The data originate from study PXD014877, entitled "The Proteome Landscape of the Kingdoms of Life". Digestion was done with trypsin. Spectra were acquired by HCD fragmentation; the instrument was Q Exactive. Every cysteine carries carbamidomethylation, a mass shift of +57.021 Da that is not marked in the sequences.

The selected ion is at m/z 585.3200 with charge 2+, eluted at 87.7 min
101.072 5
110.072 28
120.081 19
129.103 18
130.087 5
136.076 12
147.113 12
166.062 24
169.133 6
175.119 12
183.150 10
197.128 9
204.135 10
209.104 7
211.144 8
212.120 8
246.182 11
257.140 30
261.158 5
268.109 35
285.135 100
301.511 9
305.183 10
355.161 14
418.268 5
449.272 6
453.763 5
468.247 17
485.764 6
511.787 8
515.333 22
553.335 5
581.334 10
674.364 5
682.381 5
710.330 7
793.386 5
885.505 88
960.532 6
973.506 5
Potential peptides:
* FHPEQLITGK, about even
* FHPEQLLTGK, about even
The I/L forms fit the peaks equally well.
Neutral mass: 1168.625 Da
Peak annotations under the best match: 147.113 -> y1, 204.135 -> y2, 305.183 -> y3, 418.268 -> y4, 885.505 -> y8, 511.787 -> y9++, 285.135 -> b2, 129.103 -> y1-H2O, 130.087 -> y1-NH3, 257.140 -> a2, 355.161 -> internal PEQ, 468.247 -> internal PEQL, 581.334 -> internal PEQLI, 682.381 -> internal PEQLIT, 101.072 -> imm Q, 110.072 -> imm H, 120.081 -> imm F